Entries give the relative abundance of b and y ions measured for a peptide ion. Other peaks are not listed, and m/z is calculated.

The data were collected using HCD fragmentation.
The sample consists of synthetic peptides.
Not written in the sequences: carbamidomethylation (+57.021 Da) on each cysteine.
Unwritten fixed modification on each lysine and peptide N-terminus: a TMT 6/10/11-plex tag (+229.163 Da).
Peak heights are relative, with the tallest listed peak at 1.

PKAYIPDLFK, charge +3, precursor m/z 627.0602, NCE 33
342.744: I = 0.03 [b2²⁺] | 376.276: I = 0.10 [y1] | 378.263: I = 0.09 [b3²⁺] |
424.758: I = 0.18 [y5²⁺] | 459.794: I = 0.63 [b4²⁺] | 481.300: I = 0.02 [y6²⁺] |
516.336: I = 1.00 [b5²⁺] | 523.344: I = 0.13 [y2] | 564.863: I = 0.01 [b6²⁺] |
622.376: I = 0.31 [b7²⁺] | 636.428: I = 0.20 [y3] | 678.918: I = 0.06 [b8²⁺] |
751.455: I = 0.06 [y4] | 752.452: I = 0.03 [b9²⁺] | 755.518: I = 0.01 [b3] |
848.508: I = 0.41 [y5] | 918.581: I = 0.05 [b4] | 961.592: I = 0.03 [y6] |
1031.665: I = 0.07 [b5]

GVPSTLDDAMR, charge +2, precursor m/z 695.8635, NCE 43
175.119: I = 0.85 [y1] | 287.192: I = 1.00 [b1] | 306.159: I = 0.07 [y2] |
377.197: I = 0.94 [y3] | 386.260: I = 0.61 [b2] | 492.223: I = 0.56 [y4] |
570.345: I = 0.12 [b4] | 607.250: I = 0.05 [y5] | 671.393: I = 0.19 [b5] |
720.334: I = 0.04 [y6] | 784.477: I = 0.02 [b6] | 821.382: I = 0.03 [y7] |
899.504: I = 0.07 [b7] | 908.414: I = 0.05 [y8] | 1005.467: I = 0.21 [y9] |
1014.531: I = 0.13 [b8] | 1085.568: I = 0.02 [b9]

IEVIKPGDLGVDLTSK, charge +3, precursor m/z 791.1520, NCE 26
521.357: I = 0.33 [b5²⁺] | 655.908: I = 1.00 [b8²⁺] | 790.495: I = 0.67 [b11²⁺] |
848.008: I = 0.33 [b12²⁺]

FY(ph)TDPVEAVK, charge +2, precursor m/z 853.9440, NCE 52
376.276: I = 0.71 [y1] | 377.239: I = 1.00 [b1] | 475.344: I = 0.16 [y2] |
546.381: I = 0.15 [y3] | 620.268: I = 0.26 [b2] | 675.424: I = 0.09 [y4] |
721.316: I = 0.11 [b3] | 836.343: I = 0.63 [b4] | 871.545: I = 0.06 [y6]

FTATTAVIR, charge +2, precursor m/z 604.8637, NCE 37
175.119: I = 1.00 [y1] | 288.203: I = 0.10 [y2] | 377.239: I = 0.35 [b1] |
387.271: I = 0.05 [y3] | 458.309: I = 0.09 [y4] | 478.286: I = 0.21 [b2] |
549.323: I = 0.23 [b3] | 559.356: I = 0.10 [y5] | 650.371: I = 0.25 [b4] |
660.404: I = 0.13 [y6] | 731.441: I = 0.23 [y7] | 751.419: I = 0.46 [b5] |
822.456: I = 0.94 [b6] | 832.489: I = 0.51 [y8] | 921.524: I = 0.50 [b7] |
1034.608: I = 0.15 [b8]

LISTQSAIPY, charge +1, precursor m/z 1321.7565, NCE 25
343.254: I = 0.04 [b1] | 456.338: I = 0.08 [b2] | 543.370: I = 0.04 [b3] |
644.418: I = 0.04 [b4] | 772.477: I = 0.09 [b5] | 859.509: I = 0.10 [b6] |
930.546: I = 0.44 [b7] | 1043.630: I = 1.00 [b8]

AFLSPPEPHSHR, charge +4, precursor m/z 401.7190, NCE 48
175.119: I = 0.31 [y1] | 200.109: I = 0.02 [y3²⁺] | 268.638: I = 0.13 [y4²⁺] |
301.207: I = 1.00 [b1] | 312.178: I = 0.07 [y2] | 317.164: I = 0.07 [y5²⁺] |
399.210: I = 0.20 [y3] | 448.276: I = 0.62 [b2] | 536.269: I = 0.09 [y4] |
561.360: I = 0.08 [b3] | 633.322: I = 0.19 [y5] | 762.364: I = 0.02 [y6] |
859.417: I = 0.03 [y7]

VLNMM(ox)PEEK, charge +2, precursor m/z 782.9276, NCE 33
329.239: I = 0.81 [b1] | 366.210: I = 0.02 [y4²⁺] | 376.276: I = 0.43 [y1] |
442.323: I = 0.47 [b2] | 505.318: I = 0.29 [y2] | 556.366: I = 0.43 [b3] |
618.812: I = 0.01 [y8²⁺] | 634.361: I = 0.03 [y3] | 687.406: I = 0.43 [b4] |
731.414: I = 1.00 [y4] | 834.442: I = 0.21 [b5] | 878.449: I = 0.09 [y5] |
1009.490: I = 0.03 [y6] | 1060.537: I = 0.09 [b7] | 1123.532: I = 0.07 [y7] |
1189.579: I = 0.03 [b8] | 1236.617: I = 0.08 [y8]

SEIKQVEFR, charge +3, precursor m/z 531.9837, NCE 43
175.119: I = 0.58 [y1] | 317.202: I = 0.11 [b1] | 322.187: I = 1.00 [y2] |
446.245: I = 0.34 [b2] | 451.230: I = 0.05 [y3] | 458.797: I = 0.42 [b4²⁺] |
518.311: I = 0.04 [y6²⁺] | 522.826: I = 0.50 [b5²⁺] | 550.298: I = 0.04 [y4] |
559.329: I = 0.13 [b3] | 572.361: I = 0.17 [b6²⁺] | 574.853: I = 0.06 [y7²⁺] |
636.882: I = 0.21 [b7²⁺] | 639.374: I = 0.03 [y8²⁺] | 678.357: I = 0.05 [y5] |
710.416: I = 0.07 [b8²⁺]

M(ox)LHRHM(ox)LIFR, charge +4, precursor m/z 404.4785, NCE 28
175.119: I = 0.19 [y1] | 218.139: I = 0.04 [y3²⁺] | 261.821: I = 0.01 [b4³⁺] |
274.681: I = 0.02 [y4²⁺] | 307.508: I = 0.15 [b5³⁺] | 314.178: I = 0.07 [b3²⁺] |
322.187: I = 0.82 [y2] | 330.188: I = 0.05 [y7³⁺] | 348.199: I = 0.10 [y5²⁺] |
356.520: I = 0.33 [b6³⁺] | 375.875: I = 0.10 [y8³⁺] | 377.206: I = 0.13 [b1] |
392.228: I = 0.29 [b4²⁺] | 394.214: I = 0.21 [b7³⁺] | 413.569: I = 0.04 [y9³⁺] |
416.729: I = 0.18 [y6²⁺] | 431.909: I = 0.06 [b8³⁺] | 435.271: I = 1.00 [y3] |
460.758: I = 0.57 [b5²⁺] | 480.932: I = 0.01 [b9³⁺] | 490.290: I = 0.07 [b2] |
494.779: I = 0.30 [y7²⁺] | 534.276: I = 0.15 [b6²⁺] | 548.355: I = 0.33 [y4] |
563.309: I = 0.17 [y8²⁺] | 590.818: I = 0.07 [b7²⁺] | 619.851: I = 0.02 [y9²⁺] |
627.349: I = 0.01 [b3] | 647.360: I = 0.02 [b8²⁺] | 695.391: I = 0.04 [y5] |
783.450: I = 0.01 [b4]

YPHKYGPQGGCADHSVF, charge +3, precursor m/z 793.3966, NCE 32
166.086: I = 0.03 [y1] | 265.155: I = 0.01 [y2] | 393.234: I = 0.38 [b1] |
489.246: I = 0.10 [y4] | 492.805: I = 0.19 [b4²⁺] | 574.337: I = 0.19 [b5²⁺] |
602.848: I = 0.18 [b6²⁺] | 604.273: I = 0.01 [y5] | 627.345: I = 0.06 [b3] |
651.374: I = 0.03 [b7²⁺] | 715.403: I = 0.15 [b8²⁺] | 743.914: I = 0.07 [b9²⁺] |
772.425: I = 0.08 [b10²⁺] | 852.440: I = 0.11 [b11²⁺] | 876.422: I = 0.01 [y14²⁺] |
887.959: I = 0.12 [b12²⁺] | 892.362: I = 0.01 [y8] | 945.472: I = 1.00 [b13²⁺] |
949.383: I = 0.03 [y9] | 993.478: I = 0.08 [y16²⁺] | 1014.002: I = 0.03 [b14²⁺] |
1147.666: I = 0.01 [b5] | 1174.495: I = 0.01 [y11] | 1204.688: I = 0.01 [b6] |
1231.516: I = 0.01 [y12] | 1394.579: I = 0.01 [y13]

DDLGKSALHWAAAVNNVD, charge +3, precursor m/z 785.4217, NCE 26
233.113: I = 0.14 [y2] | 345.197: I = 0.05 [b1] | 347.156: I = 0.09 [y3] |
460.224: I = 0.09 [b2] | 461.199: I = 0.18 [y4] | 494.297: I = 0.05 [b5²⁺] |
560.267: I = 0.05 [y5] | 573.332: I = 0.14 [b7²⁺] | 629.874: I = 0.36 [b8²⁺] |
631.305: I = 0.09 [y6] | 698.403: I = 1.00 [b9²⁺] | 791.443: I = 0.55 [b10²⁺] |
826.962: I = 0.82 [b11²⁺] | 862.480: I = 0.73 [b12²⁺] | 862.968: I = 0.50 [y14²⁺] |
897.999: I = 0.91 [b13²⁺] | 947.533: I = 0.68 [b14²⁺] | 948.020: I = 0.59 [y16²⁺] |
959.458: I = 0.05 [y9] | 1004.554: I = 0.36 [b15²⁺] | 1005.534: I = 0.18 [y17²⁺] |
1061.576: I = 0.32 [b16²⁺]

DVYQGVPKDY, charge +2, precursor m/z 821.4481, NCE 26
345.197: I = 0.20 [b1] | 444.266: I = 0.22 [b2] | 607.329: I = 0.19 [b3] |
654.366: I = 0.02 [y3] | 673.398: I = 0.14 [b8²⁺] | 730.911: I = 0.89 [b9²⁺] |
735.387: I = 0.26 [b4] | 751.419: I = 1.00 [y4] | 792.409: I = 0.23 [b5] |
850.487: I = 0.06 [y5] | 891.477: I = 0.71 [b6] | 907.509: I = 0.31 [y6] |
1035.567: I = 0.13 [y7] | 1198.631: I = 0.22 [y8] | 1297.699: I = 0.11 [y9]